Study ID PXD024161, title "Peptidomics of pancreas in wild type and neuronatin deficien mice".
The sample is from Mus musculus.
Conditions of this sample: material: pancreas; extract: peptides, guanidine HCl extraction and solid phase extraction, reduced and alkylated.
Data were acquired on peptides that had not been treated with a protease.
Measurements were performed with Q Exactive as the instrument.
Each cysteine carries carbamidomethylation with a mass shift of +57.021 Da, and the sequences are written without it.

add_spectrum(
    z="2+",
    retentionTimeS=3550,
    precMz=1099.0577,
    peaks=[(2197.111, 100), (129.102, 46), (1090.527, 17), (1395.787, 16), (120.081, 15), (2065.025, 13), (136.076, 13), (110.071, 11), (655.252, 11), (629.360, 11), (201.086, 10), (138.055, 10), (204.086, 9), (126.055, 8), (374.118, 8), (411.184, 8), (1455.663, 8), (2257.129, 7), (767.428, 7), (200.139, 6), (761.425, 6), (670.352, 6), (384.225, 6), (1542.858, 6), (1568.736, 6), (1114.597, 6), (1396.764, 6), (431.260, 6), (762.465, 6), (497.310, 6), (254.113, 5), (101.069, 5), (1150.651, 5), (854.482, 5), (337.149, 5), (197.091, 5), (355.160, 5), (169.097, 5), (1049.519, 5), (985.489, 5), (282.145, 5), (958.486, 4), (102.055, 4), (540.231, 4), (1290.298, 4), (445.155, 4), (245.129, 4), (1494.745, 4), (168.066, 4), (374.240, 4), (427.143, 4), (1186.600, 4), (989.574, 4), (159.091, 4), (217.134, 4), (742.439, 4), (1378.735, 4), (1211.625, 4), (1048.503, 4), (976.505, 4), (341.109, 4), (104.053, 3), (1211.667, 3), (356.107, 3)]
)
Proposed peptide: (pyro)-QVAEEDFPLAEKDLPSAKIN [high, 99%]
Modified residues: cyclisation to pyroglutamate on the N-terminus
Error: +2.6 ppm
Share of listed intensity explained: 52%
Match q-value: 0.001
Protein match: Lithostathine-2 (Reg2, Q08731)
Residues: 23-42
Species: Mus musculus
Order not fixed by the main ion series: Q1-A3, P8-A10, E11-D13, P15-A17
Fragment matches: 374.24 -> y3+ +KIN | 629.36 -> y6+ +PSA | 742.44 -> y7+ +L | 1114.60 -> y10+ +EKD | 1395.79 -> y13+ +PLA | 1542.86 -> y14+ +F | 958.49 -> y17++ +EED | 282.15 -> b3+ +(pyro)-QVA | 411.18 -> b4+ +E | 540.23 -> b5+ +E | 655.25 -> b6+ +D | 1455.66 -> b13+ | 1568.74 -> b14+ +L | 976.51 -> b18++ | 2065.03 -> b19+ +I | 1378.74 -> y13-NH3+ | 985.49 -> y18-NH3++ | 1090.53 -> prec-NH3++ | 2197.11 -> prec+ | 356.11 -> EED-H2O internal | 374.12 -> EED internal | 384.23 -> PSAK internal | 445.16 -> AEED internal | 497.31 -> PSAKI internal | 102.06 -> Imm-E | 120.08 -> Imm-F